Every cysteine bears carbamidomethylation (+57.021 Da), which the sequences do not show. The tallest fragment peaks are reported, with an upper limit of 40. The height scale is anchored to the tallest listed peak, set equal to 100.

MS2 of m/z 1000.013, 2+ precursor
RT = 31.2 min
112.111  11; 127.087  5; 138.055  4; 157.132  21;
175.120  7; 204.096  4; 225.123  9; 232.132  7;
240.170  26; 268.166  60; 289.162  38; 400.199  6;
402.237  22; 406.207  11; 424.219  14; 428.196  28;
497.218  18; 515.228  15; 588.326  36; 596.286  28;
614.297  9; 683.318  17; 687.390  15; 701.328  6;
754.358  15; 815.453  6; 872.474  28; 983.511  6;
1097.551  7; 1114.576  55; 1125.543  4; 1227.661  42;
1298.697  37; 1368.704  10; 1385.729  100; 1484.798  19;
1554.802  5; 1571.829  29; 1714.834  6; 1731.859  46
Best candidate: [Delta:H(2)C(2)]-IQCSVSALNQGQVWIGGR - fair
Peak annotations: 175.12 (y1) | 289.16 (y3) | 588.33 (y5) | 687.39 (y6) | 815.45 (y7) | 872.47 (y8) | 1114.58 (y10) | 1227.66 (y11) | 1298.70 (y12) | 1385.73 (y13) | 1484.80 (y14) | 1571.83 (y15) | 1731.86 (y16) | 268.17 (b2) | 428.20 (b3) | 515.23 (b4) | 614.30 (b5) | 701.33 (b6) | 983.51 (y9-NH3) | 1097.55 (y10-NH3) | 1368.70 (y13-NH3) | 1554.80 (y15-NH3) | 1714.83 (y16-NH3) | 497.22 (b4-H2O) | 596.29 (b5-H2O) | 683.32 (b6-H2O) | 754.36 (b7-H2O) | 112.11 (a1) | 240.17 (a2) | 400.20 (a3)

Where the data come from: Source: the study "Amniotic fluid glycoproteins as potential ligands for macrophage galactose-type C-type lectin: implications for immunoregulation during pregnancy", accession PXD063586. In terms of species, the sample is from Homo sapiens. Recorded for this sample: material: amniotic fluid. The digesting enzyme was trypsin. MS/MS acquired on Orbitrap Exploris 480.